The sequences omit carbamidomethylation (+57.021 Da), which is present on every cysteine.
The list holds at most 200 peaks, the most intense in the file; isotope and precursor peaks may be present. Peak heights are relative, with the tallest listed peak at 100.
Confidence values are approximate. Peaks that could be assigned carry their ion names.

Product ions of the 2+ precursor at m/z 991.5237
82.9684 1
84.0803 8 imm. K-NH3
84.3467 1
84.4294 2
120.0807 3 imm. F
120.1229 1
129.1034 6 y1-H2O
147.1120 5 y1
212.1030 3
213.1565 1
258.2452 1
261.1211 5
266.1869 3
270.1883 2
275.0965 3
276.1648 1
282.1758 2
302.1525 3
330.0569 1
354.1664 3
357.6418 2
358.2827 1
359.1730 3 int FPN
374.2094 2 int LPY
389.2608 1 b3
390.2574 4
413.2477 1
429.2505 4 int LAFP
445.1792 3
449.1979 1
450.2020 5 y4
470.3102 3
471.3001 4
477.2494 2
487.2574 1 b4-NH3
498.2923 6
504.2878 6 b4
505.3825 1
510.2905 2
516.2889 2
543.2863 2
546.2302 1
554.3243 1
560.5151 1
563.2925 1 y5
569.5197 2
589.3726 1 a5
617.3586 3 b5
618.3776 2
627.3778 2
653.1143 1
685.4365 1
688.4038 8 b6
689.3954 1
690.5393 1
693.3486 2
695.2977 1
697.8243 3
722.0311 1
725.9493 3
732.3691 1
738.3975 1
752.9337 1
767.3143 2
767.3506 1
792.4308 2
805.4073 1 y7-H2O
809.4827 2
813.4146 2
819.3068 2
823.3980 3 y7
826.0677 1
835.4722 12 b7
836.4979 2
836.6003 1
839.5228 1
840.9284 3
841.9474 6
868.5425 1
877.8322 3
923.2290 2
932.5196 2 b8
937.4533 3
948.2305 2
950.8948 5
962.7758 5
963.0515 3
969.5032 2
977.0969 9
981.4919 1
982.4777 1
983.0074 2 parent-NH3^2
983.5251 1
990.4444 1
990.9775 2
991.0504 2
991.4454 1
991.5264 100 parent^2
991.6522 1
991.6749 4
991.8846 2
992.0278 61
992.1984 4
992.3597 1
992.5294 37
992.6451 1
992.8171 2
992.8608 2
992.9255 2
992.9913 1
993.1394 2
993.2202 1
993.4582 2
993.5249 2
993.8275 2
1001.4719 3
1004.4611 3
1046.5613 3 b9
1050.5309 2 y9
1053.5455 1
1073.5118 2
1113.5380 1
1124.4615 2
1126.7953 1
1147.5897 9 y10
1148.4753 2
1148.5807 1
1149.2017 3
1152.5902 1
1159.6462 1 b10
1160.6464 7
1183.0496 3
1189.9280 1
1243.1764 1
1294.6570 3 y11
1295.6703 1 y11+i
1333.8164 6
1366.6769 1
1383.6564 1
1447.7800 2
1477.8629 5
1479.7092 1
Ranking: {"FKLDLAFPNLPYLMDGK": "confident"}
Modifications: none
Formula: C95H144N20O24S
Theoretical neutral mass: 1981.0383 Da
Bonds covered: 11 of 16
Measured neutral mass: 1981.033 Da
Residues the ladder does not order: F1-L3, P11-Y12, M14-G16

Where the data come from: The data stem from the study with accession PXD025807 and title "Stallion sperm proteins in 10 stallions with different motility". The sample originates from Equus caballus. Split-sample study of stallion ejaculates: each ejaculate from 10 stallions was analysed as fresh spermatozoa and, from a second aliquot, as frozen-thawed spermatozoa. Label-free proteomics was used to find proteins that discriminate fresh from cryopreserved sperm and relate to motility. Experimental condition: material: spermatozoa; method: reversed-phase UHPLC, positive ESI, Q-TOF, auto MS/MS, label-free. Digested with trypsin. The peptide ions were fragmented by CID.